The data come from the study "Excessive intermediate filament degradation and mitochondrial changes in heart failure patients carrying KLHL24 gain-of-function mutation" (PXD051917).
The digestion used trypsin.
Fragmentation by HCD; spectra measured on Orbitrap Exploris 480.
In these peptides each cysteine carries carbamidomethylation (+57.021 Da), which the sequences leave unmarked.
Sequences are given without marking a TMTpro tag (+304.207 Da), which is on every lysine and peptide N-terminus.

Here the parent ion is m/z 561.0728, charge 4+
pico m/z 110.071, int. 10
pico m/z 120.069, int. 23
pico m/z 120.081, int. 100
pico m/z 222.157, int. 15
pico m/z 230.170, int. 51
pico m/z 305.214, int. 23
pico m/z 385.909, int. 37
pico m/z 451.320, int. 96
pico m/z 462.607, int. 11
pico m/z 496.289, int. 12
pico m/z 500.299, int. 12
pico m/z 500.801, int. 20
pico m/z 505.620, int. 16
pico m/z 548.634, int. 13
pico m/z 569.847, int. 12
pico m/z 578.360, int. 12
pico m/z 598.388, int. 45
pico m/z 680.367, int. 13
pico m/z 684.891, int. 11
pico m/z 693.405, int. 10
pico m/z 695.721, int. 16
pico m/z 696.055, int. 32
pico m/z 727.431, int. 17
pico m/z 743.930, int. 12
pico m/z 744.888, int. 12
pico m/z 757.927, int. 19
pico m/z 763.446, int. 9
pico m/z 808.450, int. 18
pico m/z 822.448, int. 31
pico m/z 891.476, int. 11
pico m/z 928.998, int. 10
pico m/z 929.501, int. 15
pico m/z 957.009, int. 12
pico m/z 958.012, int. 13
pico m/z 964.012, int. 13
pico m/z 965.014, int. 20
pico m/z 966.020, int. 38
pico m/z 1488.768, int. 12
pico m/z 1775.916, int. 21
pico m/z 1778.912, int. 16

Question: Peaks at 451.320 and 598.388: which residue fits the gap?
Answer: The residue mass of phenylalanine (F) is 147.068, which matches the gap of 147.068.

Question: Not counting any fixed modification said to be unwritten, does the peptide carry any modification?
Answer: No, none to report.

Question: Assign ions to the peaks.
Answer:
  451.320 y1
  598.388 y2
  727.431 y3
  578.360 b4^2
  385.909 b4^3
  693.405 b6^2
  462.607 b6^3
  757.927 b7^2
  505.620 b7^3
  822.448 b8^2
  548.634 b8^3
  569.847 b4-NH3^2
  684.891 b6-NH3^2
  120.081 Imm-F
  305.214 intact tag

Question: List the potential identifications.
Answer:
  KRFDTEEEFK: 99%

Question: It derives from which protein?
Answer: Arginine--tRNA ligase, cytoplasmic (RARS1, P54136), residues 278 to 287.

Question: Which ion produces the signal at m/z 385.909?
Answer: What appears at m/z 385.909 is b4^3, namely the first 4 residues (KRFD), charge 3+.